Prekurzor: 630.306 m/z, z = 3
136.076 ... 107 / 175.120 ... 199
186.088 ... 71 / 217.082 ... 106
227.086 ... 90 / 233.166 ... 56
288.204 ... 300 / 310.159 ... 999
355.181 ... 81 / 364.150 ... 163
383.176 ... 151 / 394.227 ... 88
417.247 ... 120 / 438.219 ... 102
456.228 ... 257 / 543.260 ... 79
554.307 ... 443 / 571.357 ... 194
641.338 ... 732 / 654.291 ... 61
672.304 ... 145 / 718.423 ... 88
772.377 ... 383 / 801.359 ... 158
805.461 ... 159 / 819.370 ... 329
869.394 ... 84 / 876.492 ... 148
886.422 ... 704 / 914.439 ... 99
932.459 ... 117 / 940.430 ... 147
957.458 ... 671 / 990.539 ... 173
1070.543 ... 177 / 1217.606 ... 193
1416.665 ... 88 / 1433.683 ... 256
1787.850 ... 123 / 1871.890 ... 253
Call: TK[Biotin]SEFLANMSHEIR (very likely, 85%)
Modifications: biotinylation on K2 | Share of listed intensity explained: 71% | Bond coverage: 13 of 13 | From protein: histidine kinase (SMACR_00616, A0A8S8ZHC5) | Residues: 708-721 | Order not shown by the fragments: none
What each peak is:
  641.338 y5
  886.422 y7
  957.458 y8
  554.307 y4
  772.377 y6
  819.370 b5
  288.204 y2
  456.228 b2
  1433.683 y12
  175.120 y1
  1217.606 y10
  1070.543 y9
  364.150 int(SEF)
  801.359 b12++
  940.430 y8-NH3
  672.304 b4
  1787.850 y13
  417.247 y3
  932.459 b6
  217.082 int(SE)
  438.219 b2-H2O
  914.439 b6-H2O
  1416.665 y12-NH3
  869.394 y7-NH3
  543.260 b3
  186.088 int(AN)
  654.291 b4-H2O

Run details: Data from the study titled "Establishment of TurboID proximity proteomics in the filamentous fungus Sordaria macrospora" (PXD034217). The sample originates from Sordaria macrospora. The sample: material: mycelium; medium: Sordaria Westergaard's medium with 50 nM biotin and 40 mg/L arginine; time: 4 days growth; treatment: biotin boost 10 µM, 30 min; extract: biotin affinity purification (Strep-Tactin). The peptides result from digestion with trypsin. Recorded on Q Exactive HF. The software merged each recognised isotope cluster into one peak at charge 1.